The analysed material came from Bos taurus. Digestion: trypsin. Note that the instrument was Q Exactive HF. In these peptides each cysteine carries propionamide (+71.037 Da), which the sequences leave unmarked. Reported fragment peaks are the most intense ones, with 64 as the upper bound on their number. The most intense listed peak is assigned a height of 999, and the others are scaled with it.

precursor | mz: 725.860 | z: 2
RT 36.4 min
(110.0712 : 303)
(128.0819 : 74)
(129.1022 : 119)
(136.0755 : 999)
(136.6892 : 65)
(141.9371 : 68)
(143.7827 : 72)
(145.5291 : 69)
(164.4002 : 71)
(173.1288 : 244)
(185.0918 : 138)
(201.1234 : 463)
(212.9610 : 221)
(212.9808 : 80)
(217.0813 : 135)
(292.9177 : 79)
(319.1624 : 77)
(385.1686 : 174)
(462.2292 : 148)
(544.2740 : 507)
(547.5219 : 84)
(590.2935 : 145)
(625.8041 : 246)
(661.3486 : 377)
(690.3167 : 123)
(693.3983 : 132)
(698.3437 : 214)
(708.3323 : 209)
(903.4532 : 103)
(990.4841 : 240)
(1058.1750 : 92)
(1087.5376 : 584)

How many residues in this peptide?
It has 13 residues.

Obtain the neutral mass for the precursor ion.
The value is 1449.705 Da, the product of (m/z − 1.00728) and 2.

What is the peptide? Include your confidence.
{"SLYPSAEIQSNNK": "confident"}

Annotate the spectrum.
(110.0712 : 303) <?>
(128.0819 : 74) <?>
(129.1022 : 119) <y1-H2O>
(136.0755 : 999) <imm(Y)>
(136.6892 : 65) <?>
(141.9371 : 68) <?>
(143.7827 : 72) <?>
(145.5291 : 69) <?>
(164.4002 : 71) <?>
(173.1288 : 244) <a2>
(185.0918 : 138) <int PS>
(201.1234 : 463) <b2>
(212.9610 : 221) <?>
(212.9808 : 80) <?>
(217.0813 : 135) <?>
(292.9177 : 79) <?>
(319.1624 : 77) <?>
(385.1686 : 174) <int PSAE>
(462.2292 : 148) <y4>
(544.2740 : 507) <y10++>
(547.5219 : 84) <?>
(590.2935 : 145) <y5>
(625.8041 : 246) <y11++>
(661.3486 : 377) <?>
(690.3167 : 123) <?>
(693.3983 : 132) <?>
(698.3437 : 214) <?>
(708.3323 : 209) <?>
(903.4532 : 103) <y8>
(990.4841 : 240) <y9>
(1058.1750 : 92) <?>
(1087.5376 : 584) <y10>